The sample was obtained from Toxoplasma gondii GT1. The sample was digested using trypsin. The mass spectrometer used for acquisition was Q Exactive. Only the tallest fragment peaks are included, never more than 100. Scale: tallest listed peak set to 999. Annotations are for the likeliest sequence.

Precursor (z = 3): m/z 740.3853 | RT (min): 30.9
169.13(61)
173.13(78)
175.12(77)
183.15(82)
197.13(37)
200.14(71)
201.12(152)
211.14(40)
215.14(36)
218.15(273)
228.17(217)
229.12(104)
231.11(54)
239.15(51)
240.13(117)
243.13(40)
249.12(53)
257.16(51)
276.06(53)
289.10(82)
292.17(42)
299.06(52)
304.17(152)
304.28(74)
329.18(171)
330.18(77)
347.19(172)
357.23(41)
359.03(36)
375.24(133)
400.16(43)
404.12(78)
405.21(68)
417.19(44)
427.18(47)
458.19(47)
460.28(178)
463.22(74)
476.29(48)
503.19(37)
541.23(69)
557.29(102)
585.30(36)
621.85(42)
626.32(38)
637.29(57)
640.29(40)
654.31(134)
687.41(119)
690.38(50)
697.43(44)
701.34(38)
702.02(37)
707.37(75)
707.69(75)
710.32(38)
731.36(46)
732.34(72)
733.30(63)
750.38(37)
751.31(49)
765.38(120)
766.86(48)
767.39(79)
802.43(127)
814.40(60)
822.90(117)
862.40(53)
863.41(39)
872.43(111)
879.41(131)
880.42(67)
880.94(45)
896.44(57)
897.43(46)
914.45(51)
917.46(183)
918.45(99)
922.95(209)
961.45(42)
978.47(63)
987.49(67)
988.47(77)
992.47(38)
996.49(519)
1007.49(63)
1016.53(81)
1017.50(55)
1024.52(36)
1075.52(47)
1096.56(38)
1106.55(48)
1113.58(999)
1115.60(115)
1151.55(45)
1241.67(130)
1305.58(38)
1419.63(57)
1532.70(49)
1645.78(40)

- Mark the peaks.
  218.15 = y2 | 347.19 = y3 | 460.28 = y4 | 687.41 = y6 | 802.43 = y7 | 917.46 = y8 | 1016.53 = y9 | 1113.58 = y10 | 557.29 = y10^2+ | 1241.67 = y11 | 765.38 = y13^2+ | 822.90 = y14^2+ | 872.43 = y15^2+ | 922.95 = y16^2+ | 996.49 = y17^2+ | 228.17 = b2 | 375.24 = b3 | 476.29 = b4 | 690.38 = b6 | 978.47 = b8 | 1106.55 = b9 | 766.86 = b13^2+ | 880.42 = b15^2+ | 200.14 = y2-H2O | 201.12 = y2-NH3 | 329.18 = y3-H2O | 1096.56 = y10-NH3 | 814.40 = y14-NH3^2+ | 914.45 = y16-NH3^2+ | 987.49 = y17-H2O^2+ | 211.14 = b2-NH3 | 357.23 = b3-H2O | 417.19 = b7-NH3^2+ | 961.45 = b8-NH3 | 169.13 = internal PV-CO | 197.13 = internal PV | 215.14 = internal IE-CO | 231.11 = internal FT-H2O | 243.13 = internal IE | 249.12 = internal FT | 257.16 = internal QK | 276.06 = internal DC[+57.0215] | 289.10 = internal C[+57.0215]Q | 404.12 = internal DC[+57.0215]Q | 427.18 = internal PVDD | 458.19 = internal DDNI | 503.19 = internal VDC[+57.0215]Q | 541.23 = internal PVDDN | 654.31 = internal PVDDNI

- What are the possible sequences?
  1. VKFTVDC[+57.0215]QKPVDDNIIEAK: 99%

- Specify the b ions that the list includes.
  b2, b3, b4, b6, b8, b9, b13 and b15.

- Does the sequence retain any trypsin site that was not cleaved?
  1 in total, after K2.